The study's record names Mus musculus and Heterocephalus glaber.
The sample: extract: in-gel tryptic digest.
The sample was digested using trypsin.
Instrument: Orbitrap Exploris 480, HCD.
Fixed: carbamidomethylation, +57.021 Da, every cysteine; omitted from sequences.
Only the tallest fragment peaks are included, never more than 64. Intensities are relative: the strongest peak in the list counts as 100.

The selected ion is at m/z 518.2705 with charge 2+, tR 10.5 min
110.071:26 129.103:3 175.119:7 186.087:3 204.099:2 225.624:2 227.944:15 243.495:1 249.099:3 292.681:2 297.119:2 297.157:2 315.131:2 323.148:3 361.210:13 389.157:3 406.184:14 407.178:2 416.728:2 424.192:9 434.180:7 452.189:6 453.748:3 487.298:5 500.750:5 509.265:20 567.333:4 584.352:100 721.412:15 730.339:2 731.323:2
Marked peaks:
| m/z | ion |
|---|---|
| 175.12 | y1 |
| 487.30 | y4 |
| 584.35 | y5 |
| 292.68 | y5^2+ |
| 721.41 | y6 |
| 361.21 | y6^2+ |
| 453.75 | y8^2+ |
| 315.13 | b3 |
| 452.19 | b4 |
| 567.33 | y5-NH3 |
| 416.73 | y7-NH3^2+ |
| 297.12 | b3-H2O |
| 434.18 | b4-H2O |
| 730.34 | b7-H2O |
| 731.32 | b7-NH3 |
| 424.19 | a4 |
| 509.27 | p-H2O^2+ |
| 186.09 | GQ internal |
| 297.16 | PAQ internal |
| 323.15 | GQH internal |
| 110.07 | imm. H |
Top candidate: EGQHPAQLR (confidence 0.99)
Modifications: none
Formula: C43H70N16O14
Monoisotopic mass: 1034.5257 Da
Precursor mass error: +0.7 ppm
Intensity explained: 82%
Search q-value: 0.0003
Precursor neutral mass: 1034.526 Da